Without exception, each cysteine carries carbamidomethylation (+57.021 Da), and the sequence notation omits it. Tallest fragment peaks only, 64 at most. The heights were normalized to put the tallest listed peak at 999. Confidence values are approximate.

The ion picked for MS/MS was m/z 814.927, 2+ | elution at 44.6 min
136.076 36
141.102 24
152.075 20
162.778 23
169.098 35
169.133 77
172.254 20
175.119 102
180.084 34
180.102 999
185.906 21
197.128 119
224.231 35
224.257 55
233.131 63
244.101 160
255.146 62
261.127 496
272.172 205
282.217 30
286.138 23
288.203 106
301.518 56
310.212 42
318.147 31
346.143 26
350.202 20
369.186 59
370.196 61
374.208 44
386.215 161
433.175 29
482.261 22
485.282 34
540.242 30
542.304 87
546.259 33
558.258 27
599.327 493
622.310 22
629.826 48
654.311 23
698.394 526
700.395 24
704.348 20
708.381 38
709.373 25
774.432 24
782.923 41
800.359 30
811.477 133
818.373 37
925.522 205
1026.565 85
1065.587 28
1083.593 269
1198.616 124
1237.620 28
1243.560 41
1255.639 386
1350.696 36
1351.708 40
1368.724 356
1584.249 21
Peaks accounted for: [(175.119, "y1 +R"), (272.172, "y2 +P"), (386.215, "y3 +N"), (485.282, "y4 +V"), (542.304, "y5 +G"), (599.327, "y6 +G"), (698.394, "y7 +V"), (811.477, "y8 +I"), (925.522, "y9 +N"), (1026.565, "y10 +T"), (1083.593, "y11 +G"), (1198.616, "y12 +D"), (1255.639, "y13 +G"), (1368.724, "y14 +L"), (261.127, "b2 +LM(ox)"), (374.208, "b3 +L"), (546.259, "b5 +GD"), (818.373, "b8 +GTN"), (255.146, "y2-NH3"), (369.186, "y3-NH3"), (1065.587, "y11-H2O"), (1237.620, "y13-H2O"), (1351.708, "y14-NH3"), (197.128, "b2-CH4SO"), (310.212, "b3-CH4SO"), (482.261, "b5-CH4SO"), (800.359, "b8-H2O"), (233.131, "a2"), (782.923, "prec-CH4SO^2"), (286.138, "internal-LGD"), (318.147, "internal-M(ox)LG"), (433.175, "internal-M(ox)LGD")]
Best candidate: LM(ox)LGDGTNIVGGVNPR
Reliability: 99%
Next best: none found
Cleavages seen: 14 of 15 | Protein match: Succinate--CoA ligase [ADP-forming] subunit alpha (sucD, A0ABY6IDA1) | Position in protein: 27-42 | Observed mass: 1627.839 Da

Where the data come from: This one is from Streptomyces peucetius subsp. caesius. Protein cleavage by trypsin. Acquired on Q Exactive HF with HCD.